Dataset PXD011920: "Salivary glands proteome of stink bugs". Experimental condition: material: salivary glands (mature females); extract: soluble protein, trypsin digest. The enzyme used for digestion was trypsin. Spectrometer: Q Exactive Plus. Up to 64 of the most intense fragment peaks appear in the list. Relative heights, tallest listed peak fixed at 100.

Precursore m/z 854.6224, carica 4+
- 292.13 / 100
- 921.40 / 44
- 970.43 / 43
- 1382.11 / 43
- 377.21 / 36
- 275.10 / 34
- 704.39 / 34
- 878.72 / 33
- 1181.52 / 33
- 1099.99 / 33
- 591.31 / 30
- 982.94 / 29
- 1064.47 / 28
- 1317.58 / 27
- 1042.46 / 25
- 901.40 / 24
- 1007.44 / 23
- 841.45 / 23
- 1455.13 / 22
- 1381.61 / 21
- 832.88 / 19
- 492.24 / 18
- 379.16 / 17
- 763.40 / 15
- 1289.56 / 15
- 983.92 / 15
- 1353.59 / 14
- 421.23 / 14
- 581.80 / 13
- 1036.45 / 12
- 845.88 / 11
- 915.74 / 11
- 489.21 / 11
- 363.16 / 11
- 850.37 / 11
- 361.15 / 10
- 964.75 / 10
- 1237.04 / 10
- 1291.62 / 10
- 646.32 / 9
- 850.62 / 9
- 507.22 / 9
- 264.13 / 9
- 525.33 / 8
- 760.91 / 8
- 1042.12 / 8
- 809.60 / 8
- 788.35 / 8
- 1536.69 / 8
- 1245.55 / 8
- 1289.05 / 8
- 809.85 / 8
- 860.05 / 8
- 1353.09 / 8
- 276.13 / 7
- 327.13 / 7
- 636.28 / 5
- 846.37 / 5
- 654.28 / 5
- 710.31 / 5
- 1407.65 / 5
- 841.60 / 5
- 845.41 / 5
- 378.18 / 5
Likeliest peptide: YQSQFGAGSQYAYYHEEDESSFHLVDTTR
How sure: near certain, 99%
Alternative assignments: n/a
Theoretical neutral mass: 3414.4701 Da
Mass error: -2.8 ppm
Explained intensity: 84%
Bond coverage: 21 of 28
Assignments: {"292.13": "b2", "921.40": "y24+++", "970.43": "y25+++", "1382.11": "y24++ isotope", "377.21": "y3", "275.10": "b2-NH3", "704.39": "y6", "878.72": "y22+++", "1181.52": "y19++", "1099.99": "y18++", "591.31": "y5", "982.94": "y16++", "1064.47": "y17++", "1317.58": "y22++", "1042.46": "y27+++ isotope", "901.40": "y15++", "841.45": "y7", "1455.13": "y25++", "1381.61": "y24++", "832.88": "y14++", "492.24": "y4", "379.16": "b3", "1289.56": "y21++ isotope", "1353.59": "y23++ isotope", "421.23": "y7++", "581.80": "y10++", "1036.45": "b10-H2O", "489.21": "b4-H2O", "363.16": "internal SQF", "850.37": "parent-NH3++++", "361.15": "b3-H2O", "1237.04": "y20-NH3++", "1291.62": "y11", "646.32": "y11++", "850.62": "parent-NH3++++ isotope", "507.22": "b4", "264.13": "a2", "1042.12": "y27+++", "1245.55": "y20++", "1289.05": "y21++", "1353.09": "y23++", "276.13": "internal QF", "636.28": "b5-H2O", "654.28": "b5"}